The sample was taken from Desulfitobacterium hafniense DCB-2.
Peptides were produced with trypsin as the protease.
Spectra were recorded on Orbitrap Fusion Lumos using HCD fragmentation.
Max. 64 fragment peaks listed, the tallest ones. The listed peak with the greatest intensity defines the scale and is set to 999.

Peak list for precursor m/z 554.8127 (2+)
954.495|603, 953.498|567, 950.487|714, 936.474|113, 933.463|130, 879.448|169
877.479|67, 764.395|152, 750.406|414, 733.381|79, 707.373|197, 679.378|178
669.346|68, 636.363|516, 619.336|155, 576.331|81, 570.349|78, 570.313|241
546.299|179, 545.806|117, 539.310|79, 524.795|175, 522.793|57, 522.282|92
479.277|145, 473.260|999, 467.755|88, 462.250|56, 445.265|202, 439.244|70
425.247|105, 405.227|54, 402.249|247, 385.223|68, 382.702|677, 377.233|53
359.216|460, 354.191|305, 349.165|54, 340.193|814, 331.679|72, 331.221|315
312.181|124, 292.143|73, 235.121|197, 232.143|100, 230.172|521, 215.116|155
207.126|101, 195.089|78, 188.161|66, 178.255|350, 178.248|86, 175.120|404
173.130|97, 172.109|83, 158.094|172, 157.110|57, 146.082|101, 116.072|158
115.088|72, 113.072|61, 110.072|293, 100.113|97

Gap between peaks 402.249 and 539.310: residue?
Observed difference: 137.061. Matching residue: histidine (H). Residue mass: 137.059.

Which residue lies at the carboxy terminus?
That is arginine (R).

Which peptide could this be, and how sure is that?
#1 (+229.16)-ENPHGLGR - 0.99

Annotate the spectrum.
110.07 H immonium, 157.11 y1-H2O, 158.09 y1-NH3, 175.12 y1, 195.09 int. HG, 207.13 int. PH-CO, 215.12 y2-NH3, 230.17 whole tag, 232.14 y2, 235.12 int. PH, 292.14 int. PHG, 331.22 a1, 349.17 int. NPH, 354.19 b4++, 359.22 b1, 382.70 b5++, 385.22 y4-NH3, 402.25 y4, 405.23 int. PHGL, 439.24 b6++, 445.27 a2, 462.25 int. PHGLG, 467.76 b7++, 473.26 b2, 522.28 y5-NH3, 539.31 y5, 545.81 parent-H2O++, 546.30 parent-NH3++, 570.31 b3, 619.34 y6-NH3, 636.36 y6, 679.38 a4, 707.37 b4, 733.38 y7-NH3, 750.41 y7, 764.40 b5, 877.48 b6

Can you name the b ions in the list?
b1, b2, b3, b4, b5, b6 and b7.